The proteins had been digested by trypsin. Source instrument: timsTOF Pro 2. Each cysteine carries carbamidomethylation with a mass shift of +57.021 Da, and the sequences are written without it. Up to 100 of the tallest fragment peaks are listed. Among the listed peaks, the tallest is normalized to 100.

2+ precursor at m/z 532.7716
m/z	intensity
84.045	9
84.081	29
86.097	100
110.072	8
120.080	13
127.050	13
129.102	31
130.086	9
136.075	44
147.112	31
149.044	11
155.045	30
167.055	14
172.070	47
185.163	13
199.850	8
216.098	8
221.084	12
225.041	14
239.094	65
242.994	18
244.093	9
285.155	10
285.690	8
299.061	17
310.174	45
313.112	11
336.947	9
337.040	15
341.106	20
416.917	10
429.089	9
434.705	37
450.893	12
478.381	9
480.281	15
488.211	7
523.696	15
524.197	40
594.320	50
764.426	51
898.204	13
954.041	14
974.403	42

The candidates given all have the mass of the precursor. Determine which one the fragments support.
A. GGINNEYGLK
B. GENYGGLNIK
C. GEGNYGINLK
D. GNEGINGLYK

Best fit: D
Matches (b and y ions) = 2 for A, 2 for B, 2 for C and 6 for D.

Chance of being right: 99%
Ions assigned: 84.045 E-H2O immonium; 84.081 K-NH3 immonium; 86.097 L/I immonium; 129.102 y1-H2O; 130.086 y1-NH3; 136.075 Y immonium; 147.112 y1; 155.045 b2-NH3; 172.070 b2; 216.098 int(NE-CO); 244.093 int(NE); 285.155 int(GIN); 310.174 y2; 341.106 b4-NH3; 480.281 y4; 594.320 y5; 764.426 y7